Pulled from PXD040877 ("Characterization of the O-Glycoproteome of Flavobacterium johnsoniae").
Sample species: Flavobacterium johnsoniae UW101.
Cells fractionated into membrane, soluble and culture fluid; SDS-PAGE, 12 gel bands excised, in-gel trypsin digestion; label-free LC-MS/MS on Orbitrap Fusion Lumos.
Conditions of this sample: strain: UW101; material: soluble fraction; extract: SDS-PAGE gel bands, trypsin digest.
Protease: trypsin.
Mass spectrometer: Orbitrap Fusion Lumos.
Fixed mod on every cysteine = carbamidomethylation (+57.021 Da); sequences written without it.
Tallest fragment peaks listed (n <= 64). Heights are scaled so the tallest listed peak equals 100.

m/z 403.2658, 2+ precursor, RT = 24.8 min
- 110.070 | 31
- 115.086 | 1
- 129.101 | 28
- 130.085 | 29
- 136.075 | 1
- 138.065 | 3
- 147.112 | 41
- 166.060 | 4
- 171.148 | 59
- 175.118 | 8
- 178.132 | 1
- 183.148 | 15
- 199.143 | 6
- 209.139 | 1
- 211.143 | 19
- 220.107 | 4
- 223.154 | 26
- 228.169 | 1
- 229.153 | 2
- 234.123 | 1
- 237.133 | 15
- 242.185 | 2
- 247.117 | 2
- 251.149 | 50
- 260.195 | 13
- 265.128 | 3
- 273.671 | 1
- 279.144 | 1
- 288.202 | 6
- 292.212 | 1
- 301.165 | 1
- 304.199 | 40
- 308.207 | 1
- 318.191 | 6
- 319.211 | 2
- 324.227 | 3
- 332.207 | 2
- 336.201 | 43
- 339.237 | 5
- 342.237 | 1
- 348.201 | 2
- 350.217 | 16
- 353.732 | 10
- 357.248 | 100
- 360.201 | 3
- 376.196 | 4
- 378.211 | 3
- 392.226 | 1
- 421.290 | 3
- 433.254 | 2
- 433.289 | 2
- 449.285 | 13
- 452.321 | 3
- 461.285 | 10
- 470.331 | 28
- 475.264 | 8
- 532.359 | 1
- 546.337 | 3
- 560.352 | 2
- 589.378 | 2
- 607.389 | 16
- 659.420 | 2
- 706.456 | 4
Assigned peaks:
ion	m/z
y1 +K	147.11
y2 +L	260.20
y3 +P	357.25
y4 +L	470.33
y5 +H	607.39
y5^2	304.20
y6 +V	706.46
y6^2	353.73
b2 +VV	199.14
b3 +H	336.20
b4 +L	449.29
b5 +P	546.34
b5^2	273.67
b6 +L	659.42
y1-H2O	129.10
y1-NH3	130.09
y2-H2O	242.19
y3-H2O	339.24
y4-H2O	452.32
b3-H2O	318.19
a2	171.15
a3	308.21
a4	421.29
internal LP-CO	183.15
internal VH-CO	209.14
internal LP	211.14
internal HL-CO	223.15
internal VH	237.13
internal HL	251.15
internal LPL	324.23
internal HLP	348.20
internal VHL	350.22
internal HLPL	461.29
imm. H	110.07
Possible sequences:
1. VVHLPLK | 99%
Calculated monoisotopic mass: 804.5222 Da
Error: -6.3 ppm
Share of listed intensity explained: 90%
Precursor neutral mass: 804.517 Da